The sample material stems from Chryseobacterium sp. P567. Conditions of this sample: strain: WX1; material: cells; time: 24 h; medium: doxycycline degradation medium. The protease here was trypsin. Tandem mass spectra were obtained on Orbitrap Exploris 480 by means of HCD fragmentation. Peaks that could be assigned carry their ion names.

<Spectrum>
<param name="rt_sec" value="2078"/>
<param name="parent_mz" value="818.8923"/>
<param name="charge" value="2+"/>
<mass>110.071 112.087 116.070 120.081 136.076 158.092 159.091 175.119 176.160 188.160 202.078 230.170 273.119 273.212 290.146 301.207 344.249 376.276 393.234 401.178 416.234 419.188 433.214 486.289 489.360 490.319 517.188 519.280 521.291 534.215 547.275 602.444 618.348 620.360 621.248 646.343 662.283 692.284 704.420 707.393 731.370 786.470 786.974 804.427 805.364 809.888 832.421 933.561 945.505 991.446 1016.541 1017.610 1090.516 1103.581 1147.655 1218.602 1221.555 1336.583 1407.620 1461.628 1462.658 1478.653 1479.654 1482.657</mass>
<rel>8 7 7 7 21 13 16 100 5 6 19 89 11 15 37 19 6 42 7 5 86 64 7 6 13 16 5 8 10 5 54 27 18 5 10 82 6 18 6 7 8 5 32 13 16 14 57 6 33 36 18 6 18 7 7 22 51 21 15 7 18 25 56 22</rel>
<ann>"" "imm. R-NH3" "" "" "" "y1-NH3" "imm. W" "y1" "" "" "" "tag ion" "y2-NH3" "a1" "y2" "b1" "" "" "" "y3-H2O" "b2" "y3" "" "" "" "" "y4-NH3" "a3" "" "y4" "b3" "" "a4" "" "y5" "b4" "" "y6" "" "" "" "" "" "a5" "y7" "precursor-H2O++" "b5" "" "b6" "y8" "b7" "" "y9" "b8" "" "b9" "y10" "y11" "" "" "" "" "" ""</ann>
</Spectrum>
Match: [+229.1629]-ADMVWLASDEDR
Estimated probability: 99%
Mods: a TMT 6/10/11-plex tag on the N-terminus
Molecular formula: C67[13C]4H110N17[15N]O24S
Theoretical neutral mass: 1635.7766 Da
Error: -4.0 ppm
Cleavages seen: 11 of 11